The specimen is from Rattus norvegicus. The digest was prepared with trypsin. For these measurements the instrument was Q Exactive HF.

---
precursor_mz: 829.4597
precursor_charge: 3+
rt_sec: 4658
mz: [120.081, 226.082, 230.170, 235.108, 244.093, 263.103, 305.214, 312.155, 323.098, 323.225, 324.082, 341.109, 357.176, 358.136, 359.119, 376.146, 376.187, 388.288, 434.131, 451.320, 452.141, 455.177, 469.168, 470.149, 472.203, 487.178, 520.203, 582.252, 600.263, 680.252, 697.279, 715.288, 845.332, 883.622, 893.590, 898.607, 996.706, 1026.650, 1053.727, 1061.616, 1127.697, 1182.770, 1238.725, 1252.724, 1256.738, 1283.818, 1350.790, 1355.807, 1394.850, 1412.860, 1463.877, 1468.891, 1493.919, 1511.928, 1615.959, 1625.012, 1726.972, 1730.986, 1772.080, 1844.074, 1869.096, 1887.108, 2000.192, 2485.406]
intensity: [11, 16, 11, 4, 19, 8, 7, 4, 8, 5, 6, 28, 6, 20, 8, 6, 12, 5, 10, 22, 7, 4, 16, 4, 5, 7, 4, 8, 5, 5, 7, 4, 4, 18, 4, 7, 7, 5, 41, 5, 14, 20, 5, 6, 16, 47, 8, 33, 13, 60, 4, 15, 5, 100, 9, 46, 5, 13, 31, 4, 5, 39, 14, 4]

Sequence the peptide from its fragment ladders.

Since the precursor at m/z 829.4597 has charge 3+, its neutral mass is 2485.357 Da.

The y series goes from the C-terminus, and its starting value is water plus a proton (19.018):
y1 451.320: +432.302 = K(+304.21)
y2 883.622: +432.302 = K(+304.21)
y3 996.706: +113.084 = L/I
y4 1053.727: +57.021 = G
y5 1182.770: +129.043 = E
y6 1283.818: +101.048 = T
y7 1412.860: +129.042 = E
y8 1511.928: +99.068 = V
y9 1625.012: +113.084 = L/I
y10 1772.080: +147.068 = F
y11 1887.108: +115.028 = D
y12 2000.192: +113.084 = L/I
Subtracting the last y ion from MH+: 486.17 = a gap that this step does not resolve

We read the b series from the N-terminus, starting from a proton (1.007):
b2 244.093: +243.086 = maybe D + Q, or E + N, or G + W; order not shown
b3 359.119: +115.026 = D
b4 487.178: +128.059 = Q
b5 600.263: +113.085 = L/I
b6 715.288: +115.025 = D

Result: (243.086 Da)DQLDFLVETEGLK[TMTpro]K[TMTpro], incomplete where a mass is shown. Leu and Ile weigh the same, so both are written L.

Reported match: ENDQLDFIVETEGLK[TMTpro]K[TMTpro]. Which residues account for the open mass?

EN weighs 243.086, for the gap of 243.086.
Total: 2485.356 Da calculated, 2485.357 Da from the precursor.

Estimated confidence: high
Assigned peaks: 1511.928 y8 | 1412.860 y7 | 1283.818 y6 | 1625.012 y9 | 1053.727 y4 | 1887.108 y11 | 1772.080 y10 | 341.109 b3-18 | 451.320 y1 | 358.136 int. NDQ | 1182.770 y5 | 244.093 b2 | 883.622 y2 | 469.168 b4-18 | 226.082 b2-18 | 2000.192 y12 | 1394.850 y7-18 | 376.187 int. LDF | 120.081 imm F | 582.252 b5-18 | 359.119 b3 | 263.103 int. DF | 305.214 tag ion | 996.706 y3 | 697.279 b6-18 | 487.178 b4 | 357.176 int. DQL | 1869.096 y11-18 | 600.263 b5 | 472.203 int. DQLD | 1493.919 y8-18 | 470.149 b4-17 | 235.108 int. DF-28 | 715.288 b6 | 845.332 b7-17